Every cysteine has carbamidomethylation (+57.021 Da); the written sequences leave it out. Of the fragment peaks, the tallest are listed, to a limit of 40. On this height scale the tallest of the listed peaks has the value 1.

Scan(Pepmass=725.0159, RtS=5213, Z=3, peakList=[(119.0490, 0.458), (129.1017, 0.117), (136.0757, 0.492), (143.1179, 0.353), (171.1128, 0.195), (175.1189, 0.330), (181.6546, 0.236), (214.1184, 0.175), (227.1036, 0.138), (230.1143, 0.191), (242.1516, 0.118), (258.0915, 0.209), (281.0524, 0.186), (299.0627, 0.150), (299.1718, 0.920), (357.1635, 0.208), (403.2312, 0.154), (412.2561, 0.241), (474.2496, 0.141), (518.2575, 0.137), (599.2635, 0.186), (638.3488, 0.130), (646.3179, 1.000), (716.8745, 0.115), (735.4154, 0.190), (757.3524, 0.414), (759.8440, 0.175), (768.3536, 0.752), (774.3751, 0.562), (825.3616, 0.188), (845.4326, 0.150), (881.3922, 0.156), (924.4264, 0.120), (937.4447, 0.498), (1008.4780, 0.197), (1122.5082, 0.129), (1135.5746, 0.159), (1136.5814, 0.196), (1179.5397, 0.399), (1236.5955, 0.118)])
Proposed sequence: GLQLPEPCVGNAYQGADVER, secure
Error: -0.5 ppm
Share of listed intensity explained: 75%
From protein: Probable glutamine synthetase GlnA4 (Glutamine synthase) (GS-II) (glnA4, I6X5K1)
Location: 381-400
Organism: Mycobacterium tuberculosis
Precursor neutral mass: 2172.026 Da
Order not shown by the fragments: G1-L2, P5-E6, C8-V9, G15-A16, V18-E19
Explained peaks:
  136.0757 immonium Y
  143.1179 a2
  171.1128 b2
  175.1189 y1
  227.1036 internal PE
  242.1516 internal LQ
  258.0915 internal PC
  299.1718 b3
  403.2312 y3
  412.2561 b4
  518.2575 y4
  599.2635 internal PCVGNA
  638.3488 b6
  646.3179 y6
  735.4154 b7
  757.3524 y7-NH3
  759.8440 y14-NH3^2
  768.3536 y14^2
  774.3751 y7
  881.3922 y16^2
  937.4447 y8
  1008.4780 y9
  1122.5082 y10
  1179.5397 y11
  1236.5955 b12

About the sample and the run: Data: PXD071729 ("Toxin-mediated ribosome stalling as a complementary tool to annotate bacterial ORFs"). The sample material stems from Mycobacterium tuberculosis H37Rv. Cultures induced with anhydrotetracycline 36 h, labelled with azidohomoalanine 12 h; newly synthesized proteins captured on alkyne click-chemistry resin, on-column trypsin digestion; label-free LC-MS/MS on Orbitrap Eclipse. Digestion of the proteins employed trypsin. For these measurements the instrument was Orbitrap Eclipse.